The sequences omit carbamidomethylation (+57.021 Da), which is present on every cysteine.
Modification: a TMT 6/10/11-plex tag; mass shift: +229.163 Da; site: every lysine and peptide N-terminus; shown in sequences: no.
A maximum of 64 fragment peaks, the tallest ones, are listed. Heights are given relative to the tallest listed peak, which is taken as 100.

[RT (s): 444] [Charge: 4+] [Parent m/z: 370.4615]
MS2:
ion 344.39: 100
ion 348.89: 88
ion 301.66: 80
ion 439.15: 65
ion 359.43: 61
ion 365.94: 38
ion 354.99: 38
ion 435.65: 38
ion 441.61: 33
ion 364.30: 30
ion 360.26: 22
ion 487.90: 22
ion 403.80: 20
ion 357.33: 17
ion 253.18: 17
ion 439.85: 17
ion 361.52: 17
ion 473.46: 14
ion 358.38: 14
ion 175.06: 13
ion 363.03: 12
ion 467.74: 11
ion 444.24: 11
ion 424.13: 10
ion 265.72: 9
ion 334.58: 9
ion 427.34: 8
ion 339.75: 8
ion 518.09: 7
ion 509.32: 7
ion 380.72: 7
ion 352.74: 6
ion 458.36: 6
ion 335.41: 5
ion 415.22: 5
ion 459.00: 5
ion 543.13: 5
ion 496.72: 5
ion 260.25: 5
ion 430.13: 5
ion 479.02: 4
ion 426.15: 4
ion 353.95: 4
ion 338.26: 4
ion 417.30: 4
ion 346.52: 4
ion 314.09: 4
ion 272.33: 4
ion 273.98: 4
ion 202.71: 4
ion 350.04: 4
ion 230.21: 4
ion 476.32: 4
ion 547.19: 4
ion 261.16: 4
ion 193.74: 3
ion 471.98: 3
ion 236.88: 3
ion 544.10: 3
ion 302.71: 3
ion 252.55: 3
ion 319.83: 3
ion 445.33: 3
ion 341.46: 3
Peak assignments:
m/z 175.06: y1
m/z 444.24: y3
m/z 403.80: y7²⁺
m/z 439.15: y8²⁺
m/z 301.66: b3²⁺
m/z 424.13: b6²⁺
m/z 467.74: b7²⁺
m/z 435.65: b10³⁺
m/z 427.34: y3-NH3
m/z 365.94: prec-H2O⁴⁺
m/z 445.33: y3 13C
Candidates, best first:
1. RTDASSSTLRR	99%
Modified residues: only the fixed ones; Theoretical neutral mass: 1477.8164 Da; Precursor mass error: +0.3 ppm; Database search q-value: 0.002

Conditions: The biological source of the sample is Mus musculus. Digested with trypsin. Which fragmentation method? CID. Expect fragment mass errors of up to 0.5 m/z.